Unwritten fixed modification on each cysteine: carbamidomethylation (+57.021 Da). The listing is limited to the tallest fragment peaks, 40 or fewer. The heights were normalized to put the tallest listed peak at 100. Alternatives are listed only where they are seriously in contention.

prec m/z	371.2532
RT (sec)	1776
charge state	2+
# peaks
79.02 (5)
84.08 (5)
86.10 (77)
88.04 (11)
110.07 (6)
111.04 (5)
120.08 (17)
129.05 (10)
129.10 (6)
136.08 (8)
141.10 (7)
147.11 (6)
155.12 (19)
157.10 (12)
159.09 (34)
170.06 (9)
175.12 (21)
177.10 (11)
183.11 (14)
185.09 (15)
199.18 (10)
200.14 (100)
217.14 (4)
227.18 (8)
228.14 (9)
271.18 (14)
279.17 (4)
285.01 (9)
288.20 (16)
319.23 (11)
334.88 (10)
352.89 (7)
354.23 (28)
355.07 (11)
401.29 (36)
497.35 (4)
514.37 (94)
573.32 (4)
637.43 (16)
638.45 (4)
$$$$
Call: GLGLILR (confidence 0.20); else GLGLLLR (confidence 0.20); else GLGLIIR (confidence 0.20); else GLGIIIR (confidence 0.20)
The sequence fits with Ile and with Leu.
Labelled peaks, taking the likeliest candidate: a3 = 200.14, y4 = 514.37, imm L/I = 86.10, y3 = 401.29, y1 = 175.12, y2 = 288.20, y2-NH3 = 271.18, internal LI-CO = 199.18, b3 = 228.14, internal LI = 227.18, y4-NH3 = 497.35

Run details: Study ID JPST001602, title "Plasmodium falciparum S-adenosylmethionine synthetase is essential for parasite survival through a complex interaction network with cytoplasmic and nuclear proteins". Experimental condition: organism: Plasmodium falciparum; strain: NF54; extract: streptavidin pull-down of biotinylated proteins; method: nanoLC-MS/MS Orbitrap Exploris 480 DDA positive mode. Digestion was done with trypsin. The data were collected using HCD fragmentation.